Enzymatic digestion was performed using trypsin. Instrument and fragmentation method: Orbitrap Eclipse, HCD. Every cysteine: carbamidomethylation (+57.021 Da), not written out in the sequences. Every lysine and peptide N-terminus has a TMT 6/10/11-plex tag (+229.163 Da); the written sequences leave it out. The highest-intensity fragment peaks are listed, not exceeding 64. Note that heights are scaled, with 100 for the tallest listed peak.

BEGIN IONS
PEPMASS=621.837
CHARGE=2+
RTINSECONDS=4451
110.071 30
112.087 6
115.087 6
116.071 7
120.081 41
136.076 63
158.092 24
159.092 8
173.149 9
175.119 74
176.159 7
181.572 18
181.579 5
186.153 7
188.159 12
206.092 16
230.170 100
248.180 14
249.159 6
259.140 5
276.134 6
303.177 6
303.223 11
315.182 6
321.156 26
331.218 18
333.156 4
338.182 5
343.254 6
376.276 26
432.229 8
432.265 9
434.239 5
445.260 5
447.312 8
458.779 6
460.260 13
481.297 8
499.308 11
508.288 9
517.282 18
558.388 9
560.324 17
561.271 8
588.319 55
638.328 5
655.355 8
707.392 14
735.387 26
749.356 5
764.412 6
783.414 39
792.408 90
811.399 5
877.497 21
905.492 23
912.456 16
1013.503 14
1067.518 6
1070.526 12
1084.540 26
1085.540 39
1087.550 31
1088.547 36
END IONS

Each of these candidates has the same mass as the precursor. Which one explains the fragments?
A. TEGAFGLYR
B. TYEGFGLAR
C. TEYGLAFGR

TEGAFGLYR, candidate A. A count of matched b and y ions gives 13 for A, 3 for B and 5 for C.

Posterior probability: 99%
Peak annotations:
m/z 175.119: y1
m/z 338.182: y2
m/z 508.288: y4
m/z 655.355: y5
m/z 783.414: y7
m/z 912.456: y8
m/z 331.218: b1
m/z 460.260: b2
m/z 517.282: b3
m/z 588.319: b4
m/z 735.387: b5
m/z 792.408: b6
m/z 905.492: b7
m/z 158.092: y1-NH3
m/z 321.156: y2-NH3
m/z 434.239: y3-NH3
m/z 638.328: y5-NH3
m/z 303.223: a1
m/z 432.265: a2
m/z 560.324: a4
m/z 707.392: a5
m/z 764.412: a6
m/z 877.497: a7
m/z 276.134: int(GAF)
m/z 333.156: int(GAFG)
m/z 112.087: imm. R-NH3
m/z 120.081: imm. F
m/z 136.076: imm. Y
m/z 230.170: tag ion